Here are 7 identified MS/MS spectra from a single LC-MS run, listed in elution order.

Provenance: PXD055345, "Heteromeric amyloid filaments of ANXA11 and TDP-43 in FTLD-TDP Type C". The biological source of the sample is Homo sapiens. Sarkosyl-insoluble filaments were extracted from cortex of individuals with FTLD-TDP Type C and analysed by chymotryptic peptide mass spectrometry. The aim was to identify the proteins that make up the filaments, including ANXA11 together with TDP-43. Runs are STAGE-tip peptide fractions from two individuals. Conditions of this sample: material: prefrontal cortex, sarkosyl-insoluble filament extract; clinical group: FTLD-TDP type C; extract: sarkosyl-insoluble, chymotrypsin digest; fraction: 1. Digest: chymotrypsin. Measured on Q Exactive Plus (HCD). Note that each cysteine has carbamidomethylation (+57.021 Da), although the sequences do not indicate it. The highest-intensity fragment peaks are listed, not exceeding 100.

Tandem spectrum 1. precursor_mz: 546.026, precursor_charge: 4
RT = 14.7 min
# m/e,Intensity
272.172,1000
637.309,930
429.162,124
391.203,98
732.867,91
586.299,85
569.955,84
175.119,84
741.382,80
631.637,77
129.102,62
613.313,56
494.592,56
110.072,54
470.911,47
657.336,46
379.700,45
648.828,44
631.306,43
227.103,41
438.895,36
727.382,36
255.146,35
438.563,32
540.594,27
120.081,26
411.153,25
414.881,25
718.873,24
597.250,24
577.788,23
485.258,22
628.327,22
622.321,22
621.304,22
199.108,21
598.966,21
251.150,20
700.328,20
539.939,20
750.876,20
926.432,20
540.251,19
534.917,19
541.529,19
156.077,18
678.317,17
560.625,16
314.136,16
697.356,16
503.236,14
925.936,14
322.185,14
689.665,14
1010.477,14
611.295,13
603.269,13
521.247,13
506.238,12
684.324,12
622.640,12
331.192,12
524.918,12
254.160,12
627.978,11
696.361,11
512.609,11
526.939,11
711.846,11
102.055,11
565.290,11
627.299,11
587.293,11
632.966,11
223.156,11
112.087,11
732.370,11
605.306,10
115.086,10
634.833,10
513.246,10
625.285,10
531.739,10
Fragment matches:
ion	m/z
y(1) +R	175.119
y(2) +P	272.172
y(5) +ESD	603.269
y(6) +P	700.328
b(6)++	322.185
b(7)++ +D	379.700
b(11)++	586.299
b(11)+++	391.203
b(12)+++ +A	414.881
b(13)++ +A	657.336
b(13)+++	438.563
b(14)+++ +P	470.911
b(15)++ +A	741.382
b(15)+++	494.592
b(16)+++ +P	526.939
b(17)+++ +E	569.955
b(18)+++ +S	598.966
b(19)+++ +D	637.309
y(2)-H2O	254.160
y(2)-NH3	255.146
b(11)-NH3++	577.788
b(13)-NH3++	648.828
b(14)-NH3++	697.356
b(15)-H2O++	732.370
b(15)-NH3++	732.867
internal PE-CO	199.108
internal PE	227.103
internal PES	314.136
internal PESD	429.162
internal PAPESD	597.250
imm(E)	102.055
imm(R-NH3)	112.087
b(13)+++ isotope	438.895
Rank 1: RAGTTRDARADAAPAPESDPR
Posterior probability: 0.99
Other candidates: -
Calculated monoisotopic mass: 2180.0683 Da
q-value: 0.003
Measured neutral mass: 2180.075 Da

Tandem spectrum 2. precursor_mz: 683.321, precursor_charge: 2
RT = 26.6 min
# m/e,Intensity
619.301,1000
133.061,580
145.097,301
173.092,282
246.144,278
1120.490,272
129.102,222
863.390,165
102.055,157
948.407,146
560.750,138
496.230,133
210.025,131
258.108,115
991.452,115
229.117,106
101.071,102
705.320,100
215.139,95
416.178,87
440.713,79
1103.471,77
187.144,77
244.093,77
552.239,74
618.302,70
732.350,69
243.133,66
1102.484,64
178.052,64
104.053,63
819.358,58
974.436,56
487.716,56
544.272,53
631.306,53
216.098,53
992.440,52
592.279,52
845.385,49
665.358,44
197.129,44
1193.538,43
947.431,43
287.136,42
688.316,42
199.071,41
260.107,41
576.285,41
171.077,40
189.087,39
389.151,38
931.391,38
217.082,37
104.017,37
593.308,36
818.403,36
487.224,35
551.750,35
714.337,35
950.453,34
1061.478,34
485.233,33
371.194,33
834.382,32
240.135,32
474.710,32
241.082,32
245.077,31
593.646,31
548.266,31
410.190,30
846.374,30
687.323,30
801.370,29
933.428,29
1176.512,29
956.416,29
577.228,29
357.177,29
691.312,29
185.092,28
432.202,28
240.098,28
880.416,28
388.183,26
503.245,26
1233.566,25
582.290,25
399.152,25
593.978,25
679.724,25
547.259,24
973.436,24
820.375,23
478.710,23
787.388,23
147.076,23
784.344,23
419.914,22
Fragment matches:
ion	m/z
y(1) +N	133.061
y(2) +L	246.144
y(4) +QE	503.245
y(8)	950.453
y(10) +NE	1193.538
b(2) +TA	173.092
b(3) +N	287.136
b(4) +E	416.178
b(5) +K	544.272
b(6) +S	631.306
b(7) +T	732.350
b(8) +M	863.390
b(8)++	432.202
b(9) +Q	991.452
b(9)++	496.230
b(10) +E	1120.490
b(10)++	560.750
b(11) +L	1233.566
y(2)-NH3	229.117
y(3)-H2O	357.177
y(4)-H2O	485.233
y(8)-NH3	933.428
y(9)-H2O	1061.478
y(10)-NH3	1176.512
b(4)-NH3	399.152
b(7)-H2O	714.337
b(8)-H2O	845.385
b(8)-NH3	846.374
b(9)-H2O	973.436
b(9)-NH3	974.436
b(9)-H2O++	487.224
b(9)-NH3++	487.716
b(10)-H2O	1102.484
b(10)-NH3	1103.471
b(10)-H2O++	551.750
b(10)-NH3++	552.239
a(2)	145.097
a(4)	388.183
internal ST-H2O	171.077
internal ST	189.087
internal EL-CO	215.139
internal NE-CO	216.098
internal QE-H2O	240.098
internal EL	243.133
internal NE	244.093
internal QE	258.108
internal MQ	260.107
internal QEL	371.194
internal MQE	389.151
imm(Q)	101.071
imm(E)	102.055
imm(M)	104.053
Rank 1: TANEKSTMQELN
Posterior probability: 0.99
Other candidates: -
Calculated monoisotopic mass: 1364.6242 Da
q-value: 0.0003
Measured neutral mass: 1364.627 Da

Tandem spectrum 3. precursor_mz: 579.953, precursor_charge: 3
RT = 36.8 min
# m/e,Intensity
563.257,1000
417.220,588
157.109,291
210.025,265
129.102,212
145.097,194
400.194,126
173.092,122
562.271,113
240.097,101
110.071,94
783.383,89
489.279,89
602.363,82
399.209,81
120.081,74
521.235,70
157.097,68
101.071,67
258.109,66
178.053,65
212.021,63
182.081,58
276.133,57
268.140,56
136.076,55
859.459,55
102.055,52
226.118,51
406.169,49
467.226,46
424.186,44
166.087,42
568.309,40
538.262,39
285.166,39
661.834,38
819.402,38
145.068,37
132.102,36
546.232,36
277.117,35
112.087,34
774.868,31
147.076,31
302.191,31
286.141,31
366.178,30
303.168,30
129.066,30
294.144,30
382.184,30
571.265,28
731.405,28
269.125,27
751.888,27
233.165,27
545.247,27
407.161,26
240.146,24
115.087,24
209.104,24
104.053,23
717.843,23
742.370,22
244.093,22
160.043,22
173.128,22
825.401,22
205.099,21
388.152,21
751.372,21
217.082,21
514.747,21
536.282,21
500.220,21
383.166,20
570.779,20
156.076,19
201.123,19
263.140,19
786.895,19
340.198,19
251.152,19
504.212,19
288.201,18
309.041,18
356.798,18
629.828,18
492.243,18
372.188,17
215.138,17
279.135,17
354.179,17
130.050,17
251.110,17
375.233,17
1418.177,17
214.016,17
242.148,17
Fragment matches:
ion	m/z
y(1) +L	132.102
y(2) +R	288.201
y(3) +S	375.233
y(4) +N	489.279
y(5) +L	602.363
y(6) +E	731.405
y(7) +Q	859.459
y(11)++	661.834
y(13)++ +NE	783.383
b(2) +TA	173.092
y(12)-NH3++	717.843
y(13)-NH3++	774.868
b(3)-H2O	269.125
a(2)	145.097
imm(Q)	101.071
imm(E)	102.055
imm(M)	104.053
imm(R-NH3)	112.087
Rank 1: TANEKSTM(ox)QELNSRL
Posterior probability: 0.90
Other candidates: -
Calculated monoisotopic mass: 1736.8363 Da
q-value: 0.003
Measured neutral mass: 1736.837 Da

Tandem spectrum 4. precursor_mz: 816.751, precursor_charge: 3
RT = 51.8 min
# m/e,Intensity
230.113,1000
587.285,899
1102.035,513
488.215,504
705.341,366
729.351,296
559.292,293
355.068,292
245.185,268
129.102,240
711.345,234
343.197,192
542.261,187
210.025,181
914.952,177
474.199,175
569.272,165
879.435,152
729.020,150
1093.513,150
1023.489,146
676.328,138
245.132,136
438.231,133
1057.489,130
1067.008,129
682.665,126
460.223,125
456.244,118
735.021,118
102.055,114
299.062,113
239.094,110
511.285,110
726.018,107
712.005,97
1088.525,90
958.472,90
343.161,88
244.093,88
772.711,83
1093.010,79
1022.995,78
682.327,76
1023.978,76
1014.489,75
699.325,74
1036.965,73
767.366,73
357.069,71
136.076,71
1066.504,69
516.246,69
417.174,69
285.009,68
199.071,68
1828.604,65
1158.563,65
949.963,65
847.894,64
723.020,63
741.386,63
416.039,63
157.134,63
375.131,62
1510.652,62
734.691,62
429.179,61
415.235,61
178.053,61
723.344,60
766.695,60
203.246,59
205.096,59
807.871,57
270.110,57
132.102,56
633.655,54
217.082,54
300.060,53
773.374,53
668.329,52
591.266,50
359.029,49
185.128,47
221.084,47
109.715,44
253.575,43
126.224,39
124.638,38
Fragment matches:
ion	m/z
y(1) +L	132.102
y(2) +L	245.185
b(7)	741.386
b(17)++	879.435
b(18)++ +A	914.952
b(19)++ +S	958.472
b(20)++ +E	1022.995
b(21)++ +S	1066.504
b(22)++ +A	1102.035
b(23)++ +L	1158.563
y(20)-NH3++	1023.489
b(19)-NH3++	949.963
b(20)-NH3++	1014.489
b(21)-H2O++	1057.489
b(22)-H2O++	1093.010
b(22)-NH3++	1093.513
imm(E)	102.055
b(21)++ isotope	1067.008
Rank 1: KAGQENISVSKRDTAGDASESALL with an M+1 precursor
Posterior probability: 0.90
Other candidates: -
Calculated monoisotopic mass: 2446.2300 Da
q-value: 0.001
Measured neutral mass: 2447.231 Da (M+1 peak)

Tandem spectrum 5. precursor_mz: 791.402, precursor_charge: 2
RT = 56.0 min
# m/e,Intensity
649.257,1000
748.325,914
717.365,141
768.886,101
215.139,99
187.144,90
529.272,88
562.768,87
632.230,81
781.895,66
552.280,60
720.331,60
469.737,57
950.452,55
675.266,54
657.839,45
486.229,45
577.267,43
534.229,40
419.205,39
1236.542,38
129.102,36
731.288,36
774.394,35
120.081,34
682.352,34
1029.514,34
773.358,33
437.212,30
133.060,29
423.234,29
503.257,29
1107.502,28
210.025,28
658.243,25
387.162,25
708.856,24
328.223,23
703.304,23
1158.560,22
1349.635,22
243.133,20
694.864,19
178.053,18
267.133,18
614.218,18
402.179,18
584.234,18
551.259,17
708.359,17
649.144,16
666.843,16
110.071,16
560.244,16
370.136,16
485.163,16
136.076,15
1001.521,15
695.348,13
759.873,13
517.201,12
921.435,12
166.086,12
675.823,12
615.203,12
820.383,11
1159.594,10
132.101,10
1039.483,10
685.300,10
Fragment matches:
ion	m/z
y(1) +F	166.086
y(2) +T	267.133
y(3) +R	423.234
y(4) +E	552.280
y(7)++ +TRE	469.737
y(9)++ +GE	562.768
b(2) +TL	215.139
b(3) +L	328.223
b(9)	1029.514
b(10) +E	1158.560
b(11)++ +R	657.839
b(12)++ +T	708.359
y(7)-NH3	921.435
y(9)-NH3	1107.502
y(10)-NH3	1236.542
y(11)-NH3	1349.635
a(2)	187.144
a(9)	1001.521
precursor-H2O++	781.895
imm(F)	120.081
b(12)++ isotope	708.856
Rank 1: TLLEGETREERTF with an M+1 precursor
Posterior probability: 0.99
Other candidates: -
Calculated monoisotopic mass: 1579.7842 Da
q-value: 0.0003
Measured neutral mass: 1580.789 Da (M+1 peak)

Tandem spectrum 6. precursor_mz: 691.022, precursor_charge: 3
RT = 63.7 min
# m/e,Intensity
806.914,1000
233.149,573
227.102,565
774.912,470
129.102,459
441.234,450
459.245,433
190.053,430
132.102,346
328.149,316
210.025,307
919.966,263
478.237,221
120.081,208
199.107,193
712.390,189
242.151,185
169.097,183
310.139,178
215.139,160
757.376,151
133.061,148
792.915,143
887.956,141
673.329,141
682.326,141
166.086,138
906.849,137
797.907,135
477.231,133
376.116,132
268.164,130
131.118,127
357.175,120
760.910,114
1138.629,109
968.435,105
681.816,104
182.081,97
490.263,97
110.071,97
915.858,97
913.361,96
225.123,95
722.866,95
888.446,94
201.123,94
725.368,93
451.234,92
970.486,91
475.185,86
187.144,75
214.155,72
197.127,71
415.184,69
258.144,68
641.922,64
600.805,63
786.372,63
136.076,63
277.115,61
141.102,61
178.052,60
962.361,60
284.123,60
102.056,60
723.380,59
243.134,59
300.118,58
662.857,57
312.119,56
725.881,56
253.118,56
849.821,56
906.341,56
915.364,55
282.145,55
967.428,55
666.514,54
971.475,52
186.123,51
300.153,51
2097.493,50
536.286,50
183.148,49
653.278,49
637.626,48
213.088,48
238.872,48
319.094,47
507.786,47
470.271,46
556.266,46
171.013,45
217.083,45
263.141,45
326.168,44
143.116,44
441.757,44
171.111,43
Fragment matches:
ion	m/z
y(1) +L	132.102
y(2) +T	233.149
y(4) +PE	459.245
b(1) +(ac)-M(ox)	190.053
b(2) +E	319.094
b(3) +G	376.116
b(4) +V	475.185
b(11)++	673.329
b(13)++ +PA	757.376
b(14)++ +V	806.914
b(16)++ +PE	919.966
b(17)++ +T	970.486
y(2)-H2O	215.139
y(4)-H2O	441.234
b(3)-CH4SO	312.119
b(14)-H2O++	797.907
internal VPA	268.164
internal PET-H2O	310.139
internal EVP	326.168
internal PET	328.149
internal EGVE	415.184
imm(E)	102.056
Rank 1: (ac)-M(ox)EGVEEKKKEVPAVPETL
Posterior probability: 0.90
Other candidates: -
Calculated monoisotopic mass: 2070.0555 Da
Measured neutral mass: 2070.044 Da

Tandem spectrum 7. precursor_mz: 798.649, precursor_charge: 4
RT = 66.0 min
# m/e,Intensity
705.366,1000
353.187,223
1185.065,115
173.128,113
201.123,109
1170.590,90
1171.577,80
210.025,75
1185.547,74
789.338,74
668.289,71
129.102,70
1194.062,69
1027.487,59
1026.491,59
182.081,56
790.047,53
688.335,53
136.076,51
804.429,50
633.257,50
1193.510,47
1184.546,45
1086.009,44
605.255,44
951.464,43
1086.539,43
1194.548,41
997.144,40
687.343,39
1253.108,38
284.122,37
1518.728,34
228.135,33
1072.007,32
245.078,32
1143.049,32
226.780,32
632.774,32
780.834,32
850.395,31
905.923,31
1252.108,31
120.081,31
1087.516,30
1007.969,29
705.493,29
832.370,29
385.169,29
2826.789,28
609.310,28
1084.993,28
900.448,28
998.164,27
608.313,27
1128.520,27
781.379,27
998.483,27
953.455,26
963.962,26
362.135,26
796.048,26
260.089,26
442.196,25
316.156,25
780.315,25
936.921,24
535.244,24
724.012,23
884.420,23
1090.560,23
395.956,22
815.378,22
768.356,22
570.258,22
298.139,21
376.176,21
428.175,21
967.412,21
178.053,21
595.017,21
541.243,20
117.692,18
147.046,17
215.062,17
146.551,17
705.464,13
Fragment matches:
ion	m/z
y(1) +Y	182.081
y(5)	608.313
y(6) +P	705.366
y(6)++	353.187
y(7) +V	804.429
y(14)	1518.728
y(21)++	1170.590
y(22)++ +Y	1252.108
y(27)+++	997.144
b(2) +LS	201.123
b(3) +D	316.156
b(7)	687.343
b(8) +Y	850.395
b(21)++	1143.049
b(22)+++ +T	796.048
y(6)-NH3	688.335
y(15)-H2O++	815.378
b(3)-H2O	298.139
b(5)-H2O	442.196
b(8)-H2O	832.370
b(22)-NH3++	1185.065
a(2)	173.128
internal VQ	228.135
internal SDG	260.089
imm(Y)	136.076
y(5) isotope	609.310
Rank 1: LSDGSVQYPITKPREPCGGQNTVPGVRNY with an M+2 precursor
Posterior probability: 0.90
Other candidates: -
Calculated monoisotopic mass: 3188.5673 Da
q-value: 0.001
Measured neutral mass: 3190.567 Da (M+2 peak)